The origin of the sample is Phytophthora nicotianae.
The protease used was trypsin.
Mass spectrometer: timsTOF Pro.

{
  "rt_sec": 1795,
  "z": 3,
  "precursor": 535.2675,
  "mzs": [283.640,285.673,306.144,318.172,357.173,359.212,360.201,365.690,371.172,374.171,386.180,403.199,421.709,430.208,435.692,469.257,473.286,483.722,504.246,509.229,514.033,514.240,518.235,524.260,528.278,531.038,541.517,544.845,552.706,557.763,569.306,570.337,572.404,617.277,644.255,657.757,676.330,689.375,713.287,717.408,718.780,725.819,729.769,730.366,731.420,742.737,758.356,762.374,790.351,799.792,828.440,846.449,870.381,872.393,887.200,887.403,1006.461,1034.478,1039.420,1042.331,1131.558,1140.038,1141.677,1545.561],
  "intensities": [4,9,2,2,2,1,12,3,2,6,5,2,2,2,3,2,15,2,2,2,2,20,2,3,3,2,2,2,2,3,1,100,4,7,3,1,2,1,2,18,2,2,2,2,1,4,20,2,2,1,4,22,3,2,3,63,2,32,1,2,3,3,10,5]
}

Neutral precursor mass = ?
A neutral mass of 1602.781 Da follows from (m/z − 1.00728) × 3.

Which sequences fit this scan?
{"DRNQPFEFPLGAGR": 0.90}

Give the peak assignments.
{"360.201": "y4", "473.286": "y5", "570.337": "y6", "285.673": "y6++", "717.408": "y7", "359.212": "y7++", "846.449": "y8", "386.180": "b3", "514.240": "b4", "758.356": "b6", "887.403": "b7", "1034.478": "b8", "828.440": "y8-H2O", "371.172": "b6-NH3++", "870.381": "b7-NH3", "435.692": "b7-NH3++", "509.229": "b8-NH3++", "557.763": "b9-NH3++", "730.366": "a6", "374.171": "PFE internal"}

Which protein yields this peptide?
peptidylprolyl isomerase (AM587_10015525, A0A0W8DXI8), residues 70 to 83; number of other genes with the same peptide: 1.